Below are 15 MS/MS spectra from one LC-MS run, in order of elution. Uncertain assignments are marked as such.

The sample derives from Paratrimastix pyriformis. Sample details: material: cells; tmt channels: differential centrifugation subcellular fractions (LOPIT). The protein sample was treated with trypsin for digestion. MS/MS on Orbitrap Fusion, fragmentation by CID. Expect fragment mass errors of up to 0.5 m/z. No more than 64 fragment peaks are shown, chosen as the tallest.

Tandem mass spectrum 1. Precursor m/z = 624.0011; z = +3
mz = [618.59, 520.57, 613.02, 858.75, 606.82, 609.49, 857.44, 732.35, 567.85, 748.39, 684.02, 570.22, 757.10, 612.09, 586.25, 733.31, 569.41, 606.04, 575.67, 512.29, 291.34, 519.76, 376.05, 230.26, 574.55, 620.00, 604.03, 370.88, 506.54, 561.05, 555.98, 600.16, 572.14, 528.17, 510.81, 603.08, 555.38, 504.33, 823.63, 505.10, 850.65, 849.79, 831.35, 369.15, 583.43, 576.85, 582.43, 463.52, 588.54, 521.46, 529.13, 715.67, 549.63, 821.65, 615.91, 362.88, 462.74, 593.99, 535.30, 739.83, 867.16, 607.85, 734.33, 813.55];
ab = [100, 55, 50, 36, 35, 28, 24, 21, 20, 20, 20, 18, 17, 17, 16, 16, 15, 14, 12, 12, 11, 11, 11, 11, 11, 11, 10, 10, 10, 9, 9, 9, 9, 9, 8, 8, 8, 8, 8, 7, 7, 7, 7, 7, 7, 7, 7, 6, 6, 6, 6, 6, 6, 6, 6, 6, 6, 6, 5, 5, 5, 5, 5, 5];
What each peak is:
y1	376.05
y2	504.33
y4	732.35
y5	831.35
b4(2+)	370.88
b7(2+)	520.57
b8(2+)	570.22
b10(2+)	684.02
Best hit: (tmt)-RGHC(cam)ANNVNNQK(tmt)
Probability correct: 0.80

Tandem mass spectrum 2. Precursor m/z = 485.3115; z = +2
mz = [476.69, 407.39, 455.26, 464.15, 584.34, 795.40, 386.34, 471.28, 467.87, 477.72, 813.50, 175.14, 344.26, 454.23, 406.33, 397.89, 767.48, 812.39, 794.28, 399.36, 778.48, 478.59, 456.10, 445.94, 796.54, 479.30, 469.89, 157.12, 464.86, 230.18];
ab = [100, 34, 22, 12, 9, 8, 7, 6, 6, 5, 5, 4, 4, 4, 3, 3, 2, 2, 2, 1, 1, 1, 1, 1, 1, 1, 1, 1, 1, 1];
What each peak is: none
Best hit: unidentified

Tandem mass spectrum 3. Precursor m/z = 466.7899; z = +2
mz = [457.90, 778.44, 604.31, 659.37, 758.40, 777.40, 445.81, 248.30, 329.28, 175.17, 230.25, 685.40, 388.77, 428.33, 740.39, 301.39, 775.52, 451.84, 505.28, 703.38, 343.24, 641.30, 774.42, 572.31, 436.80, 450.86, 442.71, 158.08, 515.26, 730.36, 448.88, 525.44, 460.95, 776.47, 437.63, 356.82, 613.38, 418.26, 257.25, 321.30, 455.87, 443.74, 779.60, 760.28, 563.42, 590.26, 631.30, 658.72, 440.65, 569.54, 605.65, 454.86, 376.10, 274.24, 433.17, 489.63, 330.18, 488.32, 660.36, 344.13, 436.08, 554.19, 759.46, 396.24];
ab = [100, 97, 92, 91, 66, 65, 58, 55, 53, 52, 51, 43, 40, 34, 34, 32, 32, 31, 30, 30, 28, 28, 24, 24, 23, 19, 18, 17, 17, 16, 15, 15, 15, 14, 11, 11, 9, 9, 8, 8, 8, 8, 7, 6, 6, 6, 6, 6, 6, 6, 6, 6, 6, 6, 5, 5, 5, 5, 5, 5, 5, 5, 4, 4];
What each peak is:
y1	175.17
y2	274.24
y4	418.26
y5	505.28
y6	604.31
b1	329.28
b2	428.33
b3	515.26
b4	572.31
b5	659.37
b6	758.40
y1-NH3	158.08
y2-NH3	257.25
y3-H2O	343.24
y5-NH3	488.32
b5-H2O	641.30
precursor-H2O(2+)	457.90
b5 M+1	660.36
b6 M+1	759.46
Best hit: (tmt)-VVSGSVR
Probability correct: 0.90
Mods: a TMT 6/10/11-plex tag on the N-terminus; Elemental formula: C37[13C]4H74N11[15N]O12; Bonds covered: 6 of 6; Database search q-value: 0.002

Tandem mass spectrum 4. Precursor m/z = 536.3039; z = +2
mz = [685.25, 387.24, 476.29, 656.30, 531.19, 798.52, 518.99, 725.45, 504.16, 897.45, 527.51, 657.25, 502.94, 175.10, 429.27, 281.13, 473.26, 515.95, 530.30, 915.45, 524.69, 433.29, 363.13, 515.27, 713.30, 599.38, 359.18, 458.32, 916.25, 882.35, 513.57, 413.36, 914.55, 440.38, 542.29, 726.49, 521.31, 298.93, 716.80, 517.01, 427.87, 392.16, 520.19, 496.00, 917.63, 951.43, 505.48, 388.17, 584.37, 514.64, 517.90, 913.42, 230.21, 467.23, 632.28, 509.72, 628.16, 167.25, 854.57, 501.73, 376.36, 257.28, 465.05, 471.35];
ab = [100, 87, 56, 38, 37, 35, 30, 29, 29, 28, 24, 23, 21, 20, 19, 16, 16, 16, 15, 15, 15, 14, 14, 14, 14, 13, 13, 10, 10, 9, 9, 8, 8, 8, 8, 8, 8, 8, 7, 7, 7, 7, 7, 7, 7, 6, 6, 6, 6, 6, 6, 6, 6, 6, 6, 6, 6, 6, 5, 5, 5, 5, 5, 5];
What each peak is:
y1	175.10
y3	387.24
y5	599.38
y6	713.30
b1	359.18
b2	473.26
b4	685.25
b5	798.52
b6	897.45
a3	542.29
precursor-H2O(2+)	527.51
y3 M+1	388.17
Best hit: (tmt)-ENPDIVR
Probability correct: 0.50

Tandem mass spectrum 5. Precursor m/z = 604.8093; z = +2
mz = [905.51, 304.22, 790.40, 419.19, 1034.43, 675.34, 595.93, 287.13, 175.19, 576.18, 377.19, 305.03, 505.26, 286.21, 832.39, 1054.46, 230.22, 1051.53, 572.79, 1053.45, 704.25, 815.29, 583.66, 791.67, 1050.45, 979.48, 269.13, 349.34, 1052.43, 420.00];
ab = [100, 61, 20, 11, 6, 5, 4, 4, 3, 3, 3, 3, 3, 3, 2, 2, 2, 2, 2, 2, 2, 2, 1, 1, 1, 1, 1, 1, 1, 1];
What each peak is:
y1	175.19
y2	304.22
y3	419.19
y7	832.39
b1	377.19
b2	505.26
b5	790.40
b6	905.51
b7	1034.43
y2-H2O	286.21
y2-NH3	287.13
precursor-H2O(2+)	595.93
y3 M+1	420.00
Best hit: (tmt)-FQGDLDER
Probability correct: 0.90
Mods: a TMT 6/10/11-plex tag on the N-terminus; Elemental formula: C49[13C]4H82N13[15N]O18; Bonds covered: 5 of 7; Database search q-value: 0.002

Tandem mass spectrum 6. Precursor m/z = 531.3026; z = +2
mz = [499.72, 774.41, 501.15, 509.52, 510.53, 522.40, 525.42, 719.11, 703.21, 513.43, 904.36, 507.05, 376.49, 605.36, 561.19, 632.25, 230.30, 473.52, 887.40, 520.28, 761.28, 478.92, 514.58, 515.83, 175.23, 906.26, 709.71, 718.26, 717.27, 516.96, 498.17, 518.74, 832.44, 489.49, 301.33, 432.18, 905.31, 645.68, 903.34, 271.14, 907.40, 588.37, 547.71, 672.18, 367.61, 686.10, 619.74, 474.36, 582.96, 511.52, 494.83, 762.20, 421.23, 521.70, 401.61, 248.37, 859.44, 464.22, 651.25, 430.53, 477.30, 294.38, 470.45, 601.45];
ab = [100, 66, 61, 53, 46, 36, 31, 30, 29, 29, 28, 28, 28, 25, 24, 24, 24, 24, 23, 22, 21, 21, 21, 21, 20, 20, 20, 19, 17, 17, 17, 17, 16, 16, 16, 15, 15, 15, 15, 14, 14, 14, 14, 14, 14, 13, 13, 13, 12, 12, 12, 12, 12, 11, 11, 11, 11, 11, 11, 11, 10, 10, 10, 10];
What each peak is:
y1	175.23
y5	501.15
y7	761.28
b2	432.18
b3	561.19
b4	632.25
b5	703.21
b6	774.41
b7	887.40
y2-NH3	271.14
precursor-H2O(2+)	522.40
y7 M+1	762.20
Best hit: (tmt)-AMEAAALR
Probability correct: 0.90
Mods: a TMT 6/10/11-plex tag on the N-terminus; Elemental formula: C42[13C]4H81N12[15N]O13S; Bonds covered: 7 of 7; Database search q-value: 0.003

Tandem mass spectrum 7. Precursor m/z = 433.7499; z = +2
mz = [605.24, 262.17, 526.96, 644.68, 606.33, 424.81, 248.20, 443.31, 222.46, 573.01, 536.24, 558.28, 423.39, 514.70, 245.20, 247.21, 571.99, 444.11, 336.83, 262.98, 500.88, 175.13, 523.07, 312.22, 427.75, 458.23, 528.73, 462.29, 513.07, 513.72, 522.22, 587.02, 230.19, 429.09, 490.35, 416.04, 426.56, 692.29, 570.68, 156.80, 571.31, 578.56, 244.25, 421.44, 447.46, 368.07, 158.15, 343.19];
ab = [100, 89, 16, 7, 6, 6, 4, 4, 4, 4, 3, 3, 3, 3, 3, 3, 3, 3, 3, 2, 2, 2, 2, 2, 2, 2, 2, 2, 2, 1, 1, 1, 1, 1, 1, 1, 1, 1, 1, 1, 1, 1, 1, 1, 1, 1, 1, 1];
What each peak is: none
Best hit: no reliable match

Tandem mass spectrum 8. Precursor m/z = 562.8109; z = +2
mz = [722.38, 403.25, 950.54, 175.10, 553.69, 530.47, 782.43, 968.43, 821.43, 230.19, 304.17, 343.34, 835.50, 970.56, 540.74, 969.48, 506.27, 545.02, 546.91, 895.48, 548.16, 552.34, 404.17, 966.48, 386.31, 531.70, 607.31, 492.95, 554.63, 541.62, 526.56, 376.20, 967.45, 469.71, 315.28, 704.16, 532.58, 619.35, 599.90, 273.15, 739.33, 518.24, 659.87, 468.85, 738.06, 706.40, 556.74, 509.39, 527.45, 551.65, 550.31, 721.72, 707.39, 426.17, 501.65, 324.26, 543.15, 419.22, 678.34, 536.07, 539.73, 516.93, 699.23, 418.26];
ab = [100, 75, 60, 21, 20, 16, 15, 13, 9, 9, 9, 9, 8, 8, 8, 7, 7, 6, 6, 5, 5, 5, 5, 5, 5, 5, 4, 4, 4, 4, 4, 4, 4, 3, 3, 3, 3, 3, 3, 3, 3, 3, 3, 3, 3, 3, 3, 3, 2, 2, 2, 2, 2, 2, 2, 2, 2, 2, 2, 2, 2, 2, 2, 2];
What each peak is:
y1	175.10
y3	403.25
y4	518.24
y5	619.35
y6	782.43
b1	343.34
b2	506.27
b3	607.31
b4	722.38
b5	835.50
b6	950.54
y2-NH3	273.15
y3-NH3	386.31
a1	315.28
precursor-H2O(2+)	553.69
y3 M+1	404.17
Best hit: (tmt)-LYTDLDR
Probability correct: 0.95
Mods: a TMT 6/10/11-plex tag on the N-terminus; Elemental formula: C47[13C]4H82N11[15N]O16; Bonds covered: 6 of 6; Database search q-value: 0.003

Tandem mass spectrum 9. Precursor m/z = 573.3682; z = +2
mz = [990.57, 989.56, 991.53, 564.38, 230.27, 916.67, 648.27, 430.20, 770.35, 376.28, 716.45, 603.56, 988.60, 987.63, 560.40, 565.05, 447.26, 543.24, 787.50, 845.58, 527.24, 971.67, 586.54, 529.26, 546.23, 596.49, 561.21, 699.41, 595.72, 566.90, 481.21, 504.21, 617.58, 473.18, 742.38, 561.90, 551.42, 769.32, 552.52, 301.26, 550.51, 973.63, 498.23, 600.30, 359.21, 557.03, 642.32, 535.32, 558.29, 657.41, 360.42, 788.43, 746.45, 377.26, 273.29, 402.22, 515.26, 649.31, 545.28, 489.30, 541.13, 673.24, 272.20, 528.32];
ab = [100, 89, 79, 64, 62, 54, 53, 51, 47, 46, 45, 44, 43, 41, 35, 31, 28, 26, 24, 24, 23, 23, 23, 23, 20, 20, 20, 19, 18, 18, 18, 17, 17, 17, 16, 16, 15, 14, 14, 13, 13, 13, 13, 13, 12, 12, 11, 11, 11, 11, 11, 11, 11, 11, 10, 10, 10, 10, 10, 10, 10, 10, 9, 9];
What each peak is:
y1	376.28
y2	489.30
y3	546.23
y4	603.56
y5	716.45
y6	845.58
b1	301.26
b2	430.20
b3	543.24
b4	600.30
b5	657.41
b6	770.35
y5-NH3	699.41
a1	273.29
a2	402.22
a3	515.26
y1-NH3 or y5(2+)	359.21
precursor-H2O(2+)	564.38
y1 M+1	377.26
Best hit: (tmt)-AELGGLK(tmt)
Probability correct: 0.90
Mods: a TMT 6/10/11-plex tag on the N-terminus and a TMT 6/10/11-plex tag on K7; Elemental formula: C46[13C]8H94N10[15N]2O14; Bonds covered: 6 of 6; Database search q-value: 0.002

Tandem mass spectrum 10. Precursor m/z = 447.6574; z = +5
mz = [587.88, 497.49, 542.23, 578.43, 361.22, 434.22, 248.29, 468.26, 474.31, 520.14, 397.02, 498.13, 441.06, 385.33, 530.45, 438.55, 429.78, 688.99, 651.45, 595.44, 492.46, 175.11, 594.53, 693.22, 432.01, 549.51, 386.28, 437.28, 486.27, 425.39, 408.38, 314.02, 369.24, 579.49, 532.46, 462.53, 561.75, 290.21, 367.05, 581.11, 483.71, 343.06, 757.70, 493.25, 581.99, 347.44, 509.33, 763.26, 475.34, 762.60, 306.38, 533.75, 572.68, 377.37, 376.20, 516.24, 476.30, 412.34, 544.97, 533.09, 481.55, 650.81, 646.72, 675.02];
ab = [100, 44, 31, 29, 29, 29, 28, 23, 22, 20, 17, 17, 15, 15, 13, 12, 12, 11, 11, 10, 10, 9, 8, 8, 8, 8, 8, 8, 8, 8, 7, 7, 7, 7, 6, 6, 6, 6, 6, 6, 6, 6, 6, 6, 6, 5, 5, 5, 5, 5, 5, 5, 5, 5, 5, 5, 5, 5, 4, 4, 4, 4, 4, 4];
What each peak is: none
Best hit: not identified

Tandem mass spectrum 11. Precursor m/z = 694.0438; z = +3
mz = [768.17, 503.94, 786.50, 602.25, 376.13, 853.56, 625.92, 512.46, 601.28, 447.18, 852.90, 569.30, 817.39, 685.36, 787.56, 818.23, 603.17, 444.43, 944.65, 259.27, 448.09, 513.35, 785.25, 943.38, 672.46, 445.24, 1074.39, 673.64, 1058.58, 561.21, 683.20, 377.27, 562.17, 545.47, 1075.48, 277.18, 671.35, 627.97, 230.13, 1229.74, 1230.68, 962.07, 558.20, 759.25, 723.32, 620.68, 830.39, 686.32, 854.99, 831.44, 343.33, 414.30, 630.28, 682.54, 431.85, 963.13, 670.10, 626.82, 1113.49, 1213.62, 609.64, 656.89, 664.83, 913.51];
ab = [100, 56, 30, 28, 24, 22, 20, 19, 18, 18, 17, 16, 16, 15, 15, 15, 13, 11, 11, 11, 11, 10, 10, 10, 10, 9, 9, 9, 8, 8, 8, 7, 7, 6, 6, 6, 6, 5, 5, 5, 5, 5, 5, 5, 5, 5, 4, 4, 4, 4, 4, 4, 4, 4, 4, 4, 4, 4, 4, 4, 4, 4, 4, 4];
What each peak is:
y3(2+)	431.85
y5(2+)	503.94
y6(2+)	561.21
y7(2+)	625.92
y9(2+)	768.17
y9(3+)	512.46
y10(2+)	817.39
y12(3+)	602.25
b2	277.18
b4	447.18
b6	683.20
b7	830.39
b9	1074.39
b11(2+)	609.64
b10-H2O	1113.49
b3 or y1	376.13
y11(3+) or b13(3+)	569.30
b13(2+) or y11(2+)	852.90
b9 M+1	1075.48
Best hit: (ac)-SFVAVHFEDGSEK(tmt)K(tmt)
Probability correct: 0.95
Mods: acetylation on the N-terminus, a TMT 6/10/11-plex tag on K13 and a TMT 6/10/11-plex tag on K14; Elemental formula: C89[13C]8H148N20[15N]2O28; Bonds covered: 8 of 13; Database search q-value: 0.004

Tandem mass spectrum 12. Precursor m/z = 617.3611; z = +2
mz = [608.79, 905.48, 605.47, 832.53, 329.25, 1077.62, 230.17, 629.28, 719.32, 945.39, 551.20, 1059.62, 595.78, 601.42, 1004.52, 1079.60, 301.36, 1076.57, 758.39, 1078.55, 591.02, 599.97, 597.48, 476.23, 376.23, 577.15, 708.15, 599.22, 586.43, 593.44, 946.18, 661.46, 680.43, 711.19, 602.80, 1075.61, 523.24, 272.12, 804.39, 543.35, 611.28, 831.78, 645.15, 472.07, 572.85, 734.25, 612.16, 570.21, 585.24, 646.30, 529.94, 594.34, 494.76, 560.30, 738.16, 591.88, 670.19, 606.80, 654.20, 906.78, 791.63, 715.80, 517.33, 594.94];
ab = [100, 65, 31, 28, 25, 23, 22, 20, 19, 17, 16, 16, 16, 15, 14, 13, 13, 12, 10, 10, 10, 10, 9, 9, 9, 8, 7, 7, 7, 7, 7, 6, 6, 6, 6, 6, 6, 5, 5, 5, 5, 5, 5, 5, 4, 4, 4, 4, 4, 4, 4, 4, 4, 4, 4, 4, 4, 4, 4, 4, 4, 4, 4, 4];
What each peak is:
y5	629.28
y6	758.39
y7	905.48
b1	329.25
b2	476.23
b3	605.47
b4	719.32
b5	832.53
b6	945.39
b7	1059.62
y2-NH3	272.12
a1	301.36
a3	577.15
Best hit: (tmt)-VFENLLNR
Probability correct: 0.98
Mods: a TMT 6/10/11-plex tag on the N-terminus; Elemental formula: C53[13C]4H93N14[15N]O15; Bonds covered: 7 of 7; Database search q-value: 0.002

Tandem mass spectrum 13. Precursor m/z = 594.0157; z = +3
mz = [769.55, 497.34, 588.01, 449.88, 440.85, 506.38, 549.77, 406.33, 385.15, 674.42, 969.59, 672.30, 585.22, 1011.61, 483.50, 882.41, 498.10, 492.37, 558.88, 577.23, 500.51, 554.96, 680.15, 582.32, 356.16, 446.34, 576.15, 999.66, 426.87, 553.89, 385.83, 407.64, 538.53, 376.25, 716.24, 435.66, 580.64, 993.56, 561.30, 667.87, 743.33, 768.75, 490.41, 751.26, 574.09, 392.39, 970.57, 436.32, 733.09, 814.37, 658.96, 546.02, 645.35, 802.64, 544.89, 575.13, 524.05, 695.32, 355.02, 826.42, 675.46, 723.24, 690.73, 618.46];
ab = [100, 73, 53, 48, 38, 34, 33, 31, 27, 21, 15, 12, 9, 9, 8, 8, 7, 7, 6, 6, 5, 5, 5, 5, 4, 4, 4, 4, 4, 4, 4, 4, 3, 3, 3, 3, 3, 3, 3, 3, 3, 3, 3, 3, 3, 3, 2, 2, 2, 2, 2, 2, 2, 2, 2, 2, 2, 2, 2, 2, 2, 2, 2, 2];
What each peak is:
y4	446.34
y6	672.30
y7	769.55
y7(2+)	385.15
y8	882.41
y9	969.59
b2	490.41
b3	561.30
b4	674.42
b5(2+)	406.33
b6(2+)	449.88
b7	1011.61
b7(2+)	506.38
b7-H2O(2+)	497.34
precursor-H2O(3+)	588.01
b4 M+1	675.46
y9 M+1	970.57
Best hit: (tmt)-LFALHSLPPEALSR
Probability correct: 0.98
Mods: a TMT 6/10/11-plex tag on the N-terminus; Elemental formula: C80[13C]4H135N20[15N]O21; Bonds covered: 8 of 13; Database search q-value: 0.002

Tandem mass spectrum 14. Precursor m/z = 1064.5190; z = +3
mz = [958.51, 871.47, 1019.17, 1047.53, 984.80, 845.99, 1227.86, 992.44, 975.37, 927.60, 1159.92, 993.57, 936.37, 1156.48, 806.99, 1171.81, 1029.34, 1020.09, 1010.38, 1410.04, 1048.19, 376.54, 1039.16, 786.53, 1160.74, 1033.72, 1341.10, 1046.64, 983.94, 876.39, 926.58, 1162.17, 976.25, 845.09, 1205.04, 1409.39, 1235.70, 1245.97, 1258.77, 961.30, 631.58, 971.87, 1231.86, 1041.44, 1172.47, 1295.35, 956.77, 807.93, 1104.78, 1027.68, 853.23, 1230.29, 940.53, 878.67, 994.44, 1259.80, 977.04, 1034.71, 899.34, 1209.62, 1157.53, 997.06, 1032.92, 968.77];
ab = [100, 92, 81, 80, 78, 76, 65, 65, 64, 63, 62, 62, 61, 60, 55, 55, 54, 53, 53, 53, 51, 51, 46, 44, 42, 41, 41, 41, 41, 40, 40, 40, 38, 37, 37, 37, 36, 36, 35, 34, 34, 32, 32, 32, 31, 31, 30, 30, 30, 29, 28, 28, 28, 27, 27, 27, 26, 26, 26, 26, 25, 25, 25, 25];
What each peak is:
y1	376.54
y6	992.44
y11(2+)	845.09
y21(2+)	1410.04
b6	876.39
b8	1046.64
b15(2+)	983.94
b16(2+)	1019.17
y8-NH3	1209.62
Best hit: (tmt)-SGNEC(cam)VVALTDQWYIAYGEEDWK(tmt)
Probability correct: 0.75

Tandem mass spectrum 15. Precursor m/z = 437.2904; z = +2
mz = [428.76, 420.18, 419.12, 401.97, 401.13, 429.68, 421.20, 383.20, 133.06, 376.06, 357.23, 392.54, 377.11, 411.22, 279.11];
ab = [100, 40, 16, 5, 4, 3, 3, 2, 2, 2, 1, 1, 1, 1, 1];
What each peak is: none
Best hit: unknown